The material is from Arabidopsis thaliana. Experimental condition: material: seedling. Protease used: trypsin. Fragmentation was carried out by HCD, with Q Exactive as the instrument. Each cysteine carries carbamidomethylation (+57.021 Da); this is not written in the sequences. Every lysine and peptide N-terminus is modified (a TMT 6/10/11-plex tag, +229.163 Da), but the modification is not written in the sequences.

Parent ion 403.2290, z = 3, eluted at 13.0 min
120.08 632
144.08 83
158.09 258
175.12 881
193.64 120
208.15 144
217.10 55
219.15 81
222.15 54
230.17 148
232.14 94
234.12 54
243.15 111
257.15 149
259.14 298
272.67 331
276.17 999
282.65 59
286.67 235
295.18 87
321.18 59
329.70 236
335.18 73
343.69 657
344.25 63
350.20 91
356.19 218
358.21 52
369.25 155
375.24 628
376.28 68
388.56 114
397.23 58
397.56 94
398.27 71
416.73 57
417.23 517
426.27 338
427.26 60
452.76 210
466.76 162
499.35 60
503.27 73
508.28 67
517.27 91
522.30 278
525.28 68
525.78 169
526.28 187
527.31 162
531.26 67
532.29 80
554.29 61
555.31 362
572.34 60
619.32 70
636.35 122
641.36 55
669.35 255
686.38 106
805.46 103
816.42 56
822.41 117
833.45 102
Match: RGENFVTR [99%]
Mods: only the fixed ones
Monoisotopic mass: 1206.6672 Da
Explained intensity: 68%
Cleavages seen: 7 of 7
Precursor neutral mass: 1206.665 Da
Residues whose order the peaks leave open: none
Annotated peaks:
276.17,y2
175.12,y1
343.69,b4++
120.08,imm. F
375.24,y3
417.23,b5++
555.31,b3-NH3
426.27,b2-NH3
259.14,y2-NH3
522.30,y4
158.09,y1-NH3
669.35,b4-NH3
286.67,b3++
466.76,b6++
230.17,tag ion
636.35,y5
193.64,b1++
822.41,y7
686.38,b4
805.46,a5
833.45,b5
397.56,prec-NH3+++
335.18,b4-NH3++
619.32,y5-NH3
508.28,b7-H2O++
572.34,b3
397.23,prec-H2O+++
816.42,b5-NH3
222.15,b2++
358.21,y3-NH3